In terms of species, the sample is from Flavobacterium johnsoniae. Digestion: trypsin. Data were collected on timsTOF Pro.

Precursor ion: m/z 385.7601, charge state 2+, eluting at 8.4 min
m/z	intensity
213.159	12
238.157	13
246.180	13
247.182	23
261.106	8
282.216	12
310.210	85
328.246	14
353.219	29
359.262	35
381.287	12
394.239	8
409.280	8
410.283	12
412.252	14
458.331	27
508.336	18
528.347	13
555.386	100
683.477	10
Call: SKPVIVK - near certain, 99%
Chemical formula: C36H67N9O9
Theoretical neutral mass: 769.5062 Da
Share of listed intensity explained: 67%
Bonds covered: 5 of 6
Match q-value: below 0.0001
Precursor neutral mass: 769.506 Da
Residues the ladder does not order: V6-K7
Ion assignments: 555.386 is y5 | 310.210 is PVI internal | 359.262 is y3 | 458.331 is y4 | 412.252 is b4 | 246.180 is y2 | 213.159 is VI internal | 683.477 is y6 | 394.239 is b4-H2O | 409.280 is PVIV internal